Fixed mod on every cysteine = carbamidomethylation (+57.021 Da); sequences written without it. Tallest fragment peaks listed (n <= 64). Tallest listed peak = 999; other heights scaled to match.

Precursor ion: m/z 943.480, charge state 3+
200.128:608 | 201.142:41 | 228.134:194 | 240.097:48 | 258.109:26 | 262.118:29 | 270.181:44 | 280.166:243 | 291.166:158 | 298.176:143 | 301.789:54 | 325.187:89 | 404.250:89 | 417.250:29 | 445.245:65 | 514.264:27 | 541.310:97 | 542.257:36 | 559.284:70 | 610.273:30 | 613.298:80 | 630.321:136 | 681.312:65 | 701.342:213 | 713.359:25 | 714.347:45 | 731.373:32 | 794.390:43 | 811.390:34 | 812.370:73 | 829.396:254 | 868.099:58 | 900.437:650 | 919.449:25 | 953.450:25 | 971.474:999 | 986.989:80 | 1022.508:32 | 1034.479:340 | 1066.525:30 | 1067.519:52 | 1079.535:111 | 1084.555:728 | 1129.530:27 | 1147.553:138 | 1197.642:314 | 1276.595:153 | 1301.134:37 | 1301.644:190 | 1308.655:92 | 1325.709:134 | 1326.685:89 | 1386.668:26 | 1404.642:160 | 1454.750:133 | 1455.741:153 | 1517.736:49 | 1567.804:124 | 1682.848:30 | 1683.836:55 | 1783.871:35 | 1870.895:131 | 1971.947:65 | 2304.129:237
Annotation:
y3: 291.17
y4: 404.25
y5: 541.31
y6: 701.34
y7: 829.40
y8: 900.44
y9: 971.47
y10: 1084.56
y11: 1197.64
y12: 1325.71
y13: 1454.75
y14: 1567.80
y15: 1682.85
y21: 2304.13
y24 2+: 1301.13
b2: 228.13
b3: 325.19
y7-H2O: 811.39
y7-NH3: 812.37
y9-H2O: 953.45
y10-NH3: 1067.52
y12-NH3: 1308.66
EQ-H2O internal: 240.10
EQ internal: 258.11
FN internal: 262.12
LPS-H2O internal: 280.17
LPS internal: 298.18
PSIF internal: 445.25
PSIFN internal: 559.28
PSIFNA internal: 630.32
y13 isotope: 1455.74
Potential peptides:
- NLPSIFNATSTDIEQLLAAQCHIGSK: 99%
Monoisotopic mass: 2827.4174 Da | Share of listed intensity explained: 66% | Bond coverage: 16 of 25 | Termini: one end was not made by the enzyme | Order not shown by the fragments: N1-L2, S4-I5, F6-T11, G24-K26

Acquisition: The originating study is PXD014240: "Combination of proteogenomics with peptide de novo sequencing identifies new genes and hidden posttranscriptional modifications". Taxonomy: Sordaria macrospora. Proteolytic enzyme: trypsin.